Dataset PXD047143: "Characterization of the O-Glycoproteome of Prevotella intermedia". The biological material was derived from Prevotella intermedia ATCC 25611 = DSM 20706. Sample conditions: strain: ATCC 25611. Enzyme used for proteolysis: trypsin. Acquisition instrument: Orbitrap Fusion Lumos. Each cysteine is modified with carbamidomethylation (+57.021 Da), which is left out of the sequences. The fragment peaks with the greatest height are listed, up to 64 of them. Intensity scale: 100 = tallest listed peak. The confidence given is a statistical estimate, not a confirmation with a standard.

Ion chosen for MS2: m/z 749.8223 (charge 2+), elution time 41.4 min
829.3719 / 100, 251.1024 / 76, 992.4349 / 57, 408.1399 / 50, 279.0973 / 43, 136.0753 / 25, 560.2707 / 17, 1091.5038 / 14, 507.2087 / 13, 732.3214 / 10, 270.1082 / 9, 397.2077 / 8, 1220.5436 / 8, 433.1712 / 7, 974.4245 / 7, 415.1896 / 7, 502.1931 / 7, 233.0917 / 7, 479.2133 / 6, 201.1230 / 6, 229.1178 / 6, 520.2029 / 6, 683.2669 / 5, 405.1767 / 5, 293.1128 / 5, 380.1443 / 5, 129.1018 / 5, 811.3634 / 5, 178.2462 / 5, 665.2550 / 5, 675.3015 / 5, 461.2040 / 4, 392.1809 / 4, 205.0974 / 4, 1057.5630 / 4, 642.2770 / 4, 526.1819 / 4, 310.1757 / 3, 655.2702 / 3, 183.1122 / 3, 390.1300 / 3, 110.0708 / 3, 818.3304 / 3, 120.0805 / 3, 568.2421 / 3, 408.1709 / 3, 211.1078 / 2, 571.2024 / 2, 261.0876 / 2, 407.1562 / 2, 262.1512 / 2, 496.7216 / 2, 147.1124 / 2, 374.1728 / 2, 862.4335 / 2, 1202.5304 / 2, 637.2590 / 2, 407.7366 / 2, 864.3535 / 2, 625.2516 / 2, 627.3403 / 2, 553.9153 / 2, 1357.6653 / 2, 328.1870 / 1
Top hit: N(+0.98)YEVYPGDYSYK
Conf.: 98%
Competing matches: none
Theoretical neutral mass: 1497.6300 Da; Error: +0.0 ppm; Cleavages seen: 10 of 11; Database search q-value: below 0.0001; Order not shown by the fragments: N1-Y2
Annotation:
y1 +K 147.1124
y2 +Y 310.1757
y3 +S 397.2077
y4 +Y 560.2707
y5 +D 675.3015
y6 +G 732.3214
y7 +P 829.3719
y7^2+ 415.1896
y8 +Y 992.4349
y8^2+ 496.7216
y9 +V 1091.5038
y10 +E 1220.5436
b2 +N(+0.98)Y 279.0973
b3 +E 408.1399
b4 +V 507.2087
y1-H2O 129.1018
y7-H2O 811.3634
y8-H2O 974.4245
y10-H2O 1202.5304
b2-H2O 261.0876
b3-H2O 390.1300
a2 251.1024
a3 380.1443
a4 479.2133
EV-CO internal 201.1230
EV-H2O internal 211.1078
EV internal 229.1178
PGD internal 270.1082
YE internal 293.1128
YEV-H2O internal 374.1728
YEV internal 392.1809
YPGD internal 433.1712
PGDYS internal 520.2029
PGDYSY internal 683.2669
imm(Y) 136.0753